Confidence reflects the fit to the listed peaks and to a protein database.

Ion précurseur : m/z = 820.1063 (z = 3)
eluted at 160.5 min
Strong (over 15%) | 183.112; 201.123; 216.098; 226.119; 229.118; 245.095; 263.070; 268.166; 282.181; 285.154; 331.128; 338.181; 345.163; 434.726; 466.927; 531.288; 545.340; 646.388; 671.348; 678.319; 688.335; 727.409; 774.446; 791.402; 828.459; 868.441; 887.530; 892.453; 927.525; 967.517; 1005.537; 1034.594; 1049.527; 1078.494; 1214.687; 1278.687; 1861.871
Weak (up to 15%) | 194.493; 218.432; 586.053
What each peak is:
y(5)	545.340
y(6) +T	646.388
y(7) +Q	774.446
y(8) +I	887.530
y(9) +F	1034.594
y(11) +PM[Oxidation]	1278.687
b(3) +PAI	282.181
b(9)	868.441
b(10) +V	967.517
y(11)-CH4SO	1214.687
Top hit: PAIVETGAEVNVPM[Oxidation]FIQTGSIIR, 0.90
Modified residues: oxidation on M14 | Chemical formula: C109H180N28O34S | Monoisotopic mass: 2457.2937 Da | Backbone bonds with an ion: 9 of 22 | Neutral mass: 2457.297 Da

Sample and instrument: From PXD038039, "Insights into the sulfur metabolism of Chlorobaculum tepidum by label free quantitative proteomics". Organism: Chlorobaculum tepidum TLS. Conditions of this sample: material: whole cell lysate; time: 40 hours post incubation. Proteolysis was carried out with trypsin. Spectra were acquired by HCD fragmentation.